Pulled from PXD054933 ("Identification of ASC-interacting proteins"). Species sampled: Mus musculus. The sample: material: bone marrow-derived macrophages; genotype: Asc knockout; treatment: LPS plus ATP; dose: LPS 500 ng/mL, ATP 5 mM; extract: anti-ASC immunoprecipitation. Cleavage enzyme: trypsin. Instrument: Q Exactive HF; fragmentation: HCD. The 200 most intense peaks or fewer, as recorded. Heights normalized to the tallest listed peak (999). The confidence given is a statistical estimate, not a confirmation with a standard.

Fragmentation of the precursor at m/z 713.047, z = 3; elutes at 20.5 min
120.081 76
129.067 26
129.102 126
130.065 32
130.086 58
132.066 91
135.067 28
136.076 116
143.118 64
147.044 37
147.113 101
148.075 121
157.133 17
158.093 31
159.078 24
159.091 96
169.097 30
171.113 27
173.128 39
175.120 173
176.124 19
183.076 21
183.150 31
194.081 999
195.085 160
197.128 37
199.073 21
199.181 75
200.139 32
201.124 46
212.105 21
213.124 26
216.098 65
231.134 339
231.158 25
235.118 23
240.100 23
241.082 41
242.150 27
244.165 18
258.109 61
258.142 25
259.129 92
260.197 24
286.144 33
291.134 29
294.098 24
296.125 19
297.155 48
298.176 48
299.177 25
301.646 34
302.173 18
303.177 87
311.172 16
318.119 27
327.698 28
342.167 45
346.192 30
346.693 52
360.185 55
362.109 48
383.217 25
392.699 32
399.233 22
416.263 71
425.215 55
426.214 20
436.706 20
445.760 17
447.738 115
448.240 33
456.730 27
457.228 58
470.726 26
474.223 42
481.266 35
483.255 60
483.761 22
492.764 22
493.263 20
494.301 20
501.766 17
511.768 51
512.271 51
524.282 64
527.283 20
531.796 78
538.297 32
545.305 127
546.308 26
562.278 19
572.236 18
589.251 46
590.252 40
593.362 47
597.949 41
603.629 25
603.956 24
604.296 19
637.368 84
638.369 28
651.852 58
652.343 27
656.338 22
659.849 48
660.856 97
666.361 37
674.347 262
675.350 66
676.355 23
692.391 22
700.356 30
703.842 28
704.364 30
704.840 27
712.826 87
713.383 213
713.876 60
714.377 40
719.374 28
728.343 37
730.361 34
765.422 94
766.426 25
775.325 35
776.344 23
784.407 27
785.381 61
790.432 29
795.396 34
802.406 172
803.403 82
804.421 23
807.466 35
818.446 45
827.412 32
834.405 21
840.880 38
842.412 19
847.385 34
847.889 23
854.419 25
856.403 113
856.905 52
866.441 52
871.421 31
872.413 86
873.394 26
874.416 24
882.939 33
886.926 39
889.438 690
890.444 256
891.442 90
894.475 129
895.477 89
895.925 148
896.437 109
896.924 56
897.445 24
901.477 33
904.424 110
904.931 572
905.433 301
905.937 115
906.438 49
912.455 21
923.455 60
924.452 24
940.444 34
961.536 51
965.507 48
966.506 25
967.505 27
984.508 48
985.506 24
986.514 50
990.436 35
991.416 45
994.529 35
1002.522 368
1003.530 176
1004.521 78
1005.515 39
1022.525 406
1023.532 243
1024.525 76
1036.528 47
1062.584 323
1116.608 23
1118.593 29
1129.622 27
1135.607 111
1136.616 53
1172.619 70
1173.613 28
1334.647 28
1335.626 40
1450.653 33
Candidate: VPAQQLQEAGILSQEELQR - 99%
Observed mass: 2136.119 Da
Labelled peaks: [(158.093, "y_1-NH3"), (175.120, "y_1"), (176.124, "y_1 13C"), (197.128, "b_2"), (240.100, "int. EAG-H2O"), (242.150, "int. AGI"), (258.109, "int. EAG"), (297.155, "int. PAQ"), (303.177, "y_2"), (392.699, "y_6-H2O 2+"), (399.233, "y_3-NH3"), (416.263, "y_3"), (425.215, "int. PAQQ"), (436.706, "y_7-NH3 2+"), (492.764, "y_8-H2O 2+"), (493.263, "y_8-H2O 2+ 13C"), (501.766, "y_8 2+"), (524.282, "b_5"), (538.297, "int. PAQQL"), (545.305, "y_4"), (546.308, "y_4 13C"), (637.368, "b_6"), (638.369, "b_6 13C"), (656.338, "y_5-H2O"), (666.361, "int. PAQQLQ"), (674.347, "y_5"), (675.350, "y_5 13C"), (676.355, "y_5 13C2"), (765.422, "b_7"), (766.426, "b_7 13C"), (785.381, "y_6-NH3"), (802.406, "y_6"), (803.403, "y_6 13C"), (871.421, "y_7-H2O"), (872.413, "y_7-NH3"), (889.438, "y_7"), (890.444, "y_7 13C"), (891.442, "y_7 13C2"), (894.475, "b_8"), (895.477, "b_8 13C"), (965.507, "b_9"), (966.506, "b_9 13C"), (967.505, "b_9 13C2"), (984.508, "y_8-H2O"), (985.506, "y_8-H2O 13C"), (994.529, "a_10"), (1002.522, "y_8"), (1003.530, "y_8 13C"), (1004.521, "b_10-H2O"), (1005.515, "b_10-H2O 13C"), (1022.525, "b_10"), (1023.532, "b_10 13C"), (1118.593, "b_11-NH3"), (1135.607, "b_11"), (1136.616, "b_11 13C"), (1172.619, "y_10"), (1173.613, "y_10 13C")]